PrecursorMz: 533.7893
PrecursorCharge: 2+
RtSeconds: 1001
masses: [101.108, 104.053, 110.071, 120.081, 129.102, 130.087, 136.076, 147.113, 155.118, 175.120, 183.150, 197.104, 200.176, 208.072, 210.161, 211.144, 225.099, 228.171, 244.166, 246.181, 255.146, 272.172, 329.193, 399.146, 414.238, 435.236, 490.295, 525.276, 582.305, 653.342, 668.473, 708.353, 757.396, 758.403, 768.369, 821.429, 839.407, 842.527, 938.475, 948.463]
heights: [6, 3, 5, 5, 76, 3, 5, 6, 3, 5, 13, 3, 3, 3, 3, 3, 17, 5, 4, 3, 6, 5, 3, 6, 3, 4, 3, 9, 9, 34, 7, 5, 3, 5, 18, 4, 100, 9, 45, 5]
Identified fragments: 839.407 (y7), 938.475 (y8), 653.342 (y5), 768.369 (y6), 582.305 (y4), 525.276 (parent-NH3++), 255.146 (y2-NH3), 101.108 (a1), 228.171 (b2), 272.172 (y2), 175.120 (y1), 120.081 (Imm-F), 136.076 (Imm-Y), 435.236 (y3), 211.144 (b2-NH3), 414.238 (b4), 210.161 (b2-H2O), 200.176 (a2)
Ranked matches:
1. KVADAFYPR [0.99]
Modifications: none
Monoisotopic mass: 1065.5607 Da
Error: +3.1 ppm
Matched intensity: 59%
Cleavages seen: 8 of 8
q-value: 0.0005
Protein match: Phosphoenolpyruvate synthase (ppsA, Q6LY97)
Protein positions: 525-533
Taxon: Methanococcus maripaludis
Residues whose order the peaks leave open: none

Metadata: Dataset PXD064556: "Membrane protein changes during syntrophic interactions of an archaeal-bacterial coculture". The study's record names Nitratidesulfovibrio vulgaris str. Hildenborough and Methanococcus maripaludis S2. Experimental condition: treatment: monoculture; material: whole cells; medium: CCMA medium, anaerobic, 37 °C; time: stationary phase. Enzyme used for proteolysis: trypsin. Fragmentation was carried out by HCD, with Orbitrap Exploris 480 as the instrument.